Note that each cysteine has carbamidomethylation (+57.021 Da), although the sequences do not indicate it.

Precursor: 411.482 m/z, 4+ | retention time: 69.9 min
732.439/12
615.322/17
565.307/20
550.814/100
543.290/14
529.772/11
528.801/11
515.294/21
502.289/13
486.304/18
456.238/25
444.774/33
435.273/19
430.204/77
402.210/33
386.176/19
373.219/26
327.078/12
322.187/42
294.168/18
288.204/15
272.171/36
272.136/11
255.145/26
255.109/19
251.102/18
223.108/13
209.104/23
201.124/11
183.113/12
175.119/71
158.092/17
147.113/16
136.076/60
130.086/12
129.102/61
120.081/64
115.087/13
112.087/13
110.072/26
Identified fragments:
175.12	y1
272.17	y2
373.22	y3
486.30	y4
732.44	y6
444.77	y7++
502.29	y8++
550.81	y9++
272.14	b2
430.20	b4
543.29	b5
456.24	b8++
529.77	b9++
158.09	y1-NH3
255.15	y2-NH3
255.11	b2-NH3
402.21	a4
515.29	a5
615.32	int(PDRFV)
112.09	immonium R-NH3
120.08	immonium F
Matches:
1. DRGTLPDRFVITPR (99%)
Modified residues: none; Share of listed intensity explained: 61%; Backbone bonds with an ion: 11 of 13; Taxon: Homo sapiens

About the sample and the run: Sample origin: Homo sapiens. Experimental condition: material: peripheral blood mononuclear cells; treatment: inflammatory stimulation; extract: nuclear proteins; method: Q Exactive LC-MS/MS. The sample was digested using trypsin. Fragmented using HCD.